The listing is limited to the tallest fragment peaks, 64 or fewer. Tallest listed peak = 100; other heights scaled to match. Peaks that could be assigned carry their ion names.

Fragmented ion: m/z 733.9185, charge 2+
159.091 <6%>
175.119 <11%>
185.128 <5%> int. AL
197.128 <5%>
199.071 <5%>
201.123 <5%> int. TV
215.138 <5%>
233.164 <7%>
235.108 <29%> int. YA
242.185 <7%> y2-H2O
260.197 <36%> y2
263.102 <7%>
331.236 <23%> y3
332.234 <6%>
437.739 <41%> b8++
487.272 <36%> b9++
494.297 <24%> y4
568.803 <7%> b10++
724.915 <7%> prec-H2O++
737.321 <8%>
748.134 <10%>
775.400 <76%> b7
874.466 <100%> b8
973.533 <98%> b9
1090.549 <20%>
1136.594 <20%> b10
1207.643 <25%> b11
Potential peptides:
1. KTVTVMDVVYALK, probability 0.90
PTMs: none | Chemical formula: C67H115N15O19S | Calculated monoisotopic mass: 1465.8214 Da | Share of listed intensity explained: 86% | Backbone bonds with an ion: 5 of 12 | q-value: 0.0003 | Order taken from the database: K1-D7, L12-K13

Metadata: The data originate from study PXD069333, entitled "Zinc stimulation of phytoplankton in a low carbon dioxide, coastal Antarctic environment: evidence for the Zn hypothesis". Shipboard incubation experiments with natural coastal Antarctic phytoplankton communities tested whether zinc, iron and vitamin B12 limit growth. Seawater was amended with iron, zinc, B12, combinations, or the iron chelator desferrioxamine B, and the biomass was analysed by metaproteomics to detect zinc and iron stress proteins. Conditions of this sample: organism: marine phytoplankton community (marine metagenome); material: seawater particulate biomass on GFF filter; setting: coastal Antarctic surface ocean, shipboard incubation; treatment: unamended control. The protein sample was treated with trypsin for digestion. These spectra were measured on Orbitrap Fusion.